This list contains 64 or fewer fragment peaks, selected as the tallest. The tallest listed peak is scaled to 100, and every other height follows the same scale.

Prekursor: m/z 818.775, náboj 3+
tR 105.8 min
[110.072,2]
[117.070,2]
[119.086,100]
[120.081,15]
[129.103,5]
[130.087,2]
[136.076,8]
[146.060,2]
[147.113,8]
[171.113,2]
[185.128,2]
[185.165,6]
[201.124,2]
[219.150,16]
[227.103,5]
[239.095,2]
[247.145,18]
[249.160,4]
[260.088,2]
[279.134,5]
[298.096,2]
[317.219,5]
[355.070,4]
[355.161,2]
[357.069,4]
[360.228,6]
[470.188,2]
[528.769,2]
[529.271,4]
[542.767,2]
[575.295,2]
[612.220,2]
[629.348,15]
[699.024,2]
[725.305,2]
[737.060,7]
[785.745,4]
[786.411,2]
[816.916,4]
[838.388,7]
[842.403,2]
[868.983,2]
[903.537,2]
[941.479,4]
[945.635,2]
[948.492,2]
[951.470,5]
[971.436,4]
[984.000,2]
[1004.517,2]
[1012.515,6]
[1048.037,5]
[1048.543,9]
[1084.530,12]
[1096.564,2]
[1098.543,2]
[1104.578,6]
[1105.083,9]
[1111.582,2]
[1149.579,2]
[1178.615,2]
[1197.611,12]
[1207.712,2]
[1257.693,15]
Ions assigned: 147.113 -> y1 +K, 317.219 -> y3 +AV, 903.537 -> y8, 1257.693 -> y11 +PEQ, 629.348 -> y11(2+), 1012.515 -> y17(2+), 1048.037 -> y18(2+) +A, 699.024 -> y18(3+), 1104.578 -> y19(2+) +L, 785.745 -> y20(3+) +F, 247.145 -> b2 +VF, 360.228 -> b3 +L, 971.436 -> b8, 1084.530 -> b9 +L, 542.767 -> b9(2+), 1197.611 -> b10 +L, 129.103 -> y1-18, 130.087 -> y1-17, 1096.564 -> b19-17(2+), 219.150 -> a2, 171.113 -> VA internal, 185.128 -> LA internal, 227.103 -> PE internal, 298.096 -> C[Carbamidomethyl]H internal, 355.161 -> PEQ internal, 470.188 -> PEQD internal, 110.072 -> imm H, 120.081 -> imm F, 1048.543 -> y18(2+) 13C, 1105.083 -> y19(2+) 13C
Interpretation: VFLAEC[Carbamidomethyl]HNLLPEQDKMLVAVK
ID confidence: 99%
Mods: carbamidomethylation on C6; Cleavages seen: 10 of 20; Protein: High affinity nerve growth factor receptor (NTRK1, P04629)

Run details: The sample material stems from Homo sapiens. Experimental condition: strain: SH-SY5Y; material: cells; genotype: tetracycline-inducible TrkA expression, induced; treatment: NGF, unstimulated control (SILAC mix); method: Q Exactive, triple SILAC labelling; extract: TrkA interactome pull-down; silac time points: 0, 5, 10 min. For digestion, trypsin was used. Precursors were fragmented using HCD.